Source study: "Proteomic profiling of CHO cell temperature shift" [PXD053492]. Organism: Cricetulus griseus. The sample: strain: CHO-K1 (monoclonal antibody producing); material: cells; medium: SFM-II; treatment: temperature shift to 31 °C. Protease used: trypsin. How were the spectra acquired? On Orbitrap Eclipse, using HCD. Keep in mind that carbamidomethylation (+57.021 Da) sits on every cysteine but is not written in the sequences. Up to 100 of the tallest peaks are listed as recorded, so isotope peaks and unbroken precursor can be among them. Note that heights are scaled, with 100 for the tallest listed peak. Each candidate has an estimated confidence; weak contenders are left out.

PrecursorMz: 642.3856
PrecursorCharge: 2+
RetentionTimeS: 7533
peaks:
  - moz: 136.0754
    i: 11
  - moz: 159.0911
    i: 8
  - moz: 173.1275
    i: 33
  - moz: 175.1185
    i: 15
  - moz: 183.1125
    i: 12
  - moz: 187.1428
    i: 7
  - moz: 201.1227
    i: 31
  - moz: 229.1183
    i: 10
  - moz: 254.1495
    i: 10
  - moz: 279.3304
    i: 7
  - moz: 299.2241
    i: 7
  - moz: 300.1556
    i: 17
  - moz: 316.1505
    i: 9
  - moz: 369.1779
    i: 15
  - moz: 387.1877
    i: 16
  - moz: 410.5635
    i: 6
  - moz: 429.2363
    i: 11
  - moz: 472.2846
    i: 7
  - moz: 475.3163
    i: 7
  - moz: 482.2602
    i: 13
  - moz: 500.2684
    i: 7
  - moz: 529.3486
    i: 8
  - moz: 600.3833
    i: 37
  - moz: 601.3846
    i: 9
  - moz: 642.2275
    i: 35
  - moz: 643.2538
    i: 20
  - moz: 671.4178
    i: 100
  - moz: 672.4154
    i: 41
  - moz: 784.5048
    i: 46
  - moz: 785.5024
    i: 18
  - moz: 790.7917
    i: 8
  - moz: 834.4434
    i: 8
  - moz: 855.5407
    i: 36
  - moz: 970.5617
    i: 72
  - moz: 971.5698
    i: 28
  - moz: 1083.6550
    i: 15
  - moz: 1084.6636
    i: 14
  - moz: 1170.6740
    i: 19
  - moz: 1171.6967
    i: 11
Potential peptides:
* LSIDAIAAQLLR [high, 99%]
Theoretical neutral mass: 1282.7609 Da; Mass error: -3.3 ppm; Bond coverage: 9 of 11; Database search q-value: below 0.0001; Precursor neutral mass: 1282.757 Da; Order taken from the database: Q9-L11
Ions assigned: y1 (175.1185) | y4 (529.3486) | y5 (600.3833) | y6 (671.4178) | y7 (784.5048) | y8 (855.5407) | y9 (970.5617) | y10 (1083.6550) | y11 (1170.6740) | b2 (201.1227) | b4 (429.2363) | b5 (500.2684) | b2-H2O (183.1125) | b5-H2O (482.2602) | a2 (173.1275) | internal-ID (229.1183) | internal-IDA (300.1556) | internal-SID (316.1505) | internal-SIDA (387.1877) | y5 13C (601.3846) | y6 13C (672.4154) | y7 13C (785.5024) | y9 13C (971.5698) | y10 13C (1084.6636)